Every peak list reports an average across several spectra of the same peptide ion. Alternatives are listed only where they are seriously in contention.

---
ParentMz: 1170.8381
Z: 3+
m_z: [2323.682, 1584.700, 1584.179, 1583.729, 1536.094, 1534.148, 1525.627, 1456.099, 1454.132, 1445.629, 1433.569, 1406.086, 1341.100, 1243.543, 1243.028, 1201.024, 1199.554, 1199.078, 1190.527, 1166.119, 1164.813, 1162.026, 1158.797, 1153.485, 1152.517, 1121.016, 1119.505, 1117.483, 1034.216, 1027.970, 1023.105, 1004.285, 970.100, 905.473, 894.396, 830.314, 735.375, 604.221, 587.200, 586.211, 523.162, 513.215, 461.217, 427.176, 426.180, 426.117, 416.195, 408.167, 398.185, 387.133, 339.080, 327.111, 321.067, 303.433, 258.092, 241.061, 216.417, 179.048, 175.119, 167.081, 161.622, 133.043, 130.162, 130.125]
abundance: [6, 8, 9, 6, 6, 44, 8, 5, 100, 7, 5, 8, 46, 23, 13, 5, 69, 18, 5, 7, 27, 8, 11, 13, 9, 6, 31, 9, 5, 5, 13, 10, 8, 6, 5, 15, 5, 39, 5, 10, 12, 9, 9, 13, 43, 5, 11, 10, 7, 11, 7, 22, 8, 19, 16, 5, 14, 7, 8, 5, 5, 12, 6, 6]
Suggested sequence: C[+57.0215]PSVC[+57.0215]PEPVSC[+57.0215]PSTSC[+57.0215]RPLSC[+57.0215]SPGSSASAIC[+57.0215]R
Match confidence: highly likely
Modifications: carbamidomethylation on C1, carbamidomethylation on C5, carbamidomethylation on C11, carbamidomethylation on C16, carbamidomethylation on C21 and carbamidomethylation on C31; Calculated mass: 3509.4924 Da; Bonds covered: 10 of 31; Residues whose order the peaks leave open: P6-E7, P8-V9, P12-C31
Marked peaks: a1 133.043, y1 175.119, b2 258.092, b3-H2O 327.111, internal C[+57.0215]PE 387.133, b4-H2O 426.180, b4-H2O isotope 427.176, b5-H2O 586.211, b5 604.221, b7 830.314, y31^3 1117.483, y21^2 1119.505, b20-H2O^2 1121.016, p-H2O^3 1164.813, y22-H2O^2 1190.527, y22^2 1199.554, b21-H2O^2 1201.024, y23^2 1243.028, y23^2 isotope 1243.543, y25^2 1341.100, y27-NH3^2 1445.629, y27^2 1454.132, y28-NH3^2 1525.627, y28^2 1534.148, y29^2 1583.729

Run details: This one is from Escherichia coli. Fragmented by HCD.